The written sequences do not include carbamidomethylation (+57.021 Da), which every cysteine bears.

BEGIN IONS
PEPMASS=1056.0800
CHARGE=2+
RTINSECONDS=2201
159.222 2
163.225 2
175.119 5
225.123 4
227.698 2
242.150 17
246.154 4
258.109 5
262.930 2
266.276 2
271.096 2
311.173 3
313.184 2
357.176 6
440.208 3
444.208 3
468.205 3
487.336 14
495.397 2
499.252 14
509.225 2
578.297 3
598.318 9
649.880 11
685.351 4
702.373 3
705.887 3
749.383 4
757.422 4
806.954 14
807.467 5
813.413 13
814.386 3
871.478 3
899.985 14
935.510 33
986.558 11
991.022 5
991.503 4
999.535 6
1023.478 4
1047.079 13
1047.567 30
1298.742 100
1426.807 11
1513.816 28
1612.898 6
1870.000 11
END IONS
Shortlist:
1. IQAGEVSQPSKEQLEKLAR (confidence 0.99)
Calculated monoisotopic mass: 2110.1382 Da
Mass error: +3.4 ppm
Share of listed intensity explained: 88%
Backbone bonds with an ion: 12 of 18
Protein: Partner of Y14 and mago (PYM1, Q9BRP8)
Organism: Homo sapiens
Observed mass: 2110.145 Da
Ions assigned: 175.12 y1, 225.12 b2-NH3, 242.15 b2, 246.15 y2, 258.11 internal EQ, 313.18 b3, 357.18 internal AGEV, 444.21 internal EVSQ, 487.34 y4, 499.25 b5, 598.32 b6, 649.88 y11 2+, 685.35 b7, 757.42 y13 2+, 806.95 y14 2+, 813.41 b8, 871.48 y15 2+, 899.99 y16 2+, 935.51 y17 2+, 986.56 y8, 991.02 y18-NH3 2+, 999.54 y18 2+, 1047.08 precursor-H2O 2+, 1047.57 precursor-NH3 2+, 1298.74 y11, 1426.81 y12, 1513.82 y13, 1612.90 y14, 1870.00 y17

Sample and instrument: Species of origin: Homo sapiens. The digest was prepared with trypsin. Fragmented using HCD.